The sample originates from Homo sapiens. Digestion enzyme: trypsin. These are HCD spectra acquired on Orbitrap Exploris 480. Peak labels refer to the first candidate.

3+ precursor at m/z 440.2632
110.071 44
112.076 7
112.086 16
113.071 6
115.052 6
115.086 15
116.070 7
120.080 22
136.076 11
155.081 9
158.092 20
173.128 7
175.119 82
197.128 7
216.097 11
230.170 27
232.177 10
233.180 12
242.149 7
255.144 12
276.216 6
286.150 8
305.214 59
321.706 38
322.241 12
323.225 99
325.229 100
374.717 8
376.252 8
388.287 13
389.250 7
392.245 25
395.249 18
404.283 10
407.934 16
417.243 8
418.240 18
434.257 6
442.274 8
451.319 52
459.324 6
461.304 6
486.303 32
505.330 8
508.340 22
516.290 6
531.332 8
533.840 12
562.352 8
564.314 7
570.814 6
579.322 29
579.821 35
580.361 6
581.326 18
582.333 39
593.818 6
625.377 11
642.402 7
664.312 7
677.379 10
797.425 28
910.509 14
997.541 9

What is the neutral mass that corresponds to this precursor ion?
1317.768 Da, i.e. (m/z − 1.00728) × 3.

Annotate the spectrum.
ion	m/z
y1	175.119
y3	389.250
y4	486.303
y5	642.402
y5^2+	321.706
b1	392.245
b2	505.330
b3	562.352
b4	677.379
b5^2+	417.243
b7^2+	516.290
y1-NH3	158.092
y5-NH3	625.377
y7-NH3	797.425
y8-NH3	910.509
parent-H2O^3+	434.257
imm. R-NH3	112.086
whole tag	305.214

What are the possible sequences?
(+304.21)-SLGDRPTLR
Probability: 0.99
Close rivals: none found

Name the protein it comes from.
Semaphorin-6B (SEMA6B, Q9H3T3), residues 209 to 217.

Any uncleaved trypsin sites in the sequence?
Zero.

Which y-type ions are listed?
y1, y3, y4 and y5.

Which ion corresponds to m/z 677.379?
Peak m/z 677.379 -> b4: the first 4 residues (SLGD), charge 1+.